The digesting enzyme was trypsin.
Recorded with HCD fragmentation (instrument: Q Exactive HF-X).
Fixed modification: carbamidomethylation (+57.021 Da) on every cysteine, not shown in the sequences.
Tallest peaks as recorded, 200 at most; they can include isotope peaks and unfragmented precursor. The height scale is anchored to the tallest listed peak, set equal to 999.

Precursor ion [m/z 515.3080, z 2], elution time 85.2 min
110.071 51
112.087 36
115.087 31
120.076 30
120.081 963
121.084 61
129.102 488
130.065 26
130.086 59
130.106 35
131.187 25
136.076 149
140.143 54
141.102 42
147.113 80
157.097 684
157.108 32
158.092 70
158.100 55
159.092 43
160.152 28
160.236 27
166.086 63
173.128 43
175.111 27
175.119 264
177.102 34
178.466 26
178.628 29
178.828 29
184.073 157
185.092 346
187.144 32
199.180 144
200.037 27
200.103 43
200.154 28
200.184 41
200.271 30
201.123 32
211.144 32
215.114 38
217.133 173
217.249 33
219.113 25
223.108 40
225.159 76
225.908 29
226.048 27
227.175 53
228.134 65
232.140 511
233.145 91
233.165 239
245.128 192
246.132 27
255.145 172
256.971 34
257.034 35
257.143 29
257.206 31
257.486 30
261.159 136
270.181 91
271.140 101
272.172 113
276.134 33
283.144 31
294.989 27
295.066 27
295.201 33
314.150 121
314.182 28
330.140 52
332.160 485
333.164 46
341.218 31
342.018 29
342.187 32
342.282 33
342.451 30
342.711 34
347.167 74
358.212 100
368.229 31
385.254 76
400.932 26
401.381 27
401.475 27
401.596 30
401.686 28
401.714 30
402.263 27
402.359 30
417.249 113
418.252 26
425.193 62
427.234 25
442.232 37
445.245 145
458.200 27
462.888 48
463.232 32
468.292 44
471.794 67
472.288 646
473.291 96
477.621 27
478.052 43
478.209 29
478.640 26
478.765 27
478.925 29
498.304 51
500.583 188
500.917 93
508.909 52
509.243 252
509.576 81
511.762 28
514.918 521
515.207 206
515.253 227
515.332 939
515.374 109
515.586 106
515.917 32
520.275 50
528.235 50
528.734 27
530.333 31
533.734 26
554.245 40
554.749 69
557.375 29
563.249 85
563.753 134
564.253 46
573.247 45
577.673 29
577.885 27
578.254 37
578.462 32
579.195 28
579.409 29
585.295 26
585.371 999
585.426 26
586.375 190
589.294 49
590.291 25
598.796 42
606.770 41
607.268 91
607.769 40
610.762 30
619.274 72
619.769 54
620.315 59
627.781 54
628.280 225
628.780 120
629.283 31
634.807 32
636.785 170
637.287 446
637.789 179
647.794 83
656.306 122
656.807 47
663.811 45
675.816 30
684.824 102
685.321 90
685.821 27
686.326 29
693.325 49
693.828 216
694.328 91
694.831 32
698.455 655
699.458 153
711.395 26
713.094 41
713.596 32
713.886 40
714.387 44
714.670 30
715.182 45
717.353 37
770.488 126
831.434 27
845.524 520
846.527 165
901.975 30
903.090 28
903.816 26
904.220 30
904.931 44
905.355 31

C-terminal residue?
Arginine, R.

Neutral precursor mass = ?
The calculation (m/z − 1.00728) × 2 returns 1028.601 Da.

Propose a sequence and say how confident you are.
SPFLISLPR
Chance of being right: 0.99

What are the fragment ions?
- immonium R-NH3, 112.087
- immonium F, 120.081
- immonium F isotope, 121.084
- a2, 157.097
- y1-H2O, 157.108
- y1-NH3, 158.092
- a2 isotope, 158.100
- IS-CO internal, 173.128
- y1, 175.119
- b2, 185.092
- LI-CO internal, 199.180
- IS internal, 201.123
- LP internal, 211.144
- PF-CO internal, 217.133
- LI internal, 227.175
- y4-NH3 2+, 228.134
- FL-CO internal, 233.165
- PF internal, 245.128
- PF internal isotope, 246.132
- y2-NH3, 255.145
- FL internal, 261.159
- y2, 272.172
- b3-H2O, 314.150
- b3, 332.160
- b3 isotope, 333.164
- y6-NH3 2+, 341.218
- PFL internal, 358.212
- y3-NH3, 368.229
- y3, 385.254
- a4, 417.249
- a4 isotope, 418.252
- b4-H2O, 427.234
- b4, 445.245
- y8 2+, 471.794
- y4, 472.288
- y4 isotope, 473.291
- y5, 585.371
- y5 isotope, 586.375
- y6, 698.455
- y6 isotope, 699.458
- y7, 845.524
- y7 isotope, 846.527

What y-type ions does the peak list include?
y1, y2, y3, y4, y5, y6, y7 and y8.

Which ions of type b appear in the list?
b2, b3 and b4.

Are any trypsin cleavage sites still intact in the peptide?
Zero.